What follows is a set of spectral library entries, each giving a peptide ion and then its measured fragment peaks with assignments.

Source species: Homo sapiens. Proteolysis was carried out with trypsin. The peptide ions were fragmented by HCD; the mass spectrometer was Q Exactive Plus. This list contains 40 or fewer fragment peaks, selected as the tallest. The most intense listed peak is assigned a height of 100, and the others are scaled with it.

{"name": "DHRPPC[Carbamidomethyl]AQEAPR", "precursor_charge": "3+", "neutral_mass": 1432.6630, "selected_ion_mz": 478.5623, "moz": [120.081,129.103,130.087,136.075,147.113,157.109,158.093,169.134,175.119,197.129,225.099,236.067,253.094,255.146,272.172,277.142,288.157,294.168,310.661,336.664,343.210,359.165,368.171,382.169,409.193,440.219,454.242,464.718,472.252,472.890,513.245,582.299,582.784,583.286,591.297,600.312,671.348,672.341,831.380,928.430], "ab": [17.8,66.8,16.3,30.0,19.6,15.4,15.1,17.5,53.9,26.2,35.0,26.4,75.7,47.1,30.4,15.2,22.3,27.1,17.4,18.3,69.6,20.6,39.3,40.3,29.1,31.8,14.2,22.7,68.7,15.5,56.5,17.9,26.9,50.0,100.0,46.7,55.7,20.8,21.3,13.6], "ion": ["","","","","","y_1-18","y_1-17","","y_1","","a_2","","b_2","y_2-17","y_2","","","internal HR","","","y_3","","","b_6^2","b_3","y_11^3","y_4-18","y_8^2","y_4","parent-17^3","y_9^2","y_5-18","y_10-17^2","y_5-17","y_10^2","y_5","y_6","","y_7","y_8"]}
Estimated probability: 0.99